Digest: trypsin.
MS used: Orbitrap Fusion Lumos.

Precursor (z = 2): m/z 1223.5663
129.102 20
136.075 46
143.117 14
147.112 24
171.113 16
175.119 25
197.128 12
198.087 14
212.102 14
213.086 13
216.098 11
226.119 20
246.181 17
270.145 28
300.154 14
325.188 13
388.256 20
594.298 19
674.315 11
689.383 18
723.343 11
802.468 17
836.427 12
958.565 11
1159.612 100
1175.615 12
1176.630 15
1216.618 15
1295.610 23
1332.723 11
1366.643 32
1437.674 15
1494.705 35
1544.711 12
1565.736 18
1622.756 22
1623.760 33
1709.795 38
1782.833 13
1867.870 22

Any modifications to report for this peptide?
No, none to report.

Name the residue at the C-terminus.
R, that is, arginine.

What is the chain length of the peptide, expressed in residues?
23 residues long.

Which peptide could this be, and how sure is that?
ISSYQSASGAGAAAMQELEQQYR
Chance of being right: 99%
Close rivals: nothing close

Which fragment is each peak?
175.119 y1 | 594.298 y4 | 723.343 y5 | 836.427 y6 | 1295.610 y10 | 1366.643 y11 | 1437.674 y12 | 1494.705 y13 | 1565.736 y14 | 1622.756 y15 | 1709.795 y16 | 1867.870 y18 | 270.145 b3-18 | 198.087 internal-QS-18 | 216.098 internal-QS | 136.075 imm. Y | 1623.760 y15 isotope

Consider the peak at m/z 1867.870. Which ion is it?
mz=1867.870; ion=y18; description=the last 18 residues (SASGAGAAAMQELEQQYR), charge 1+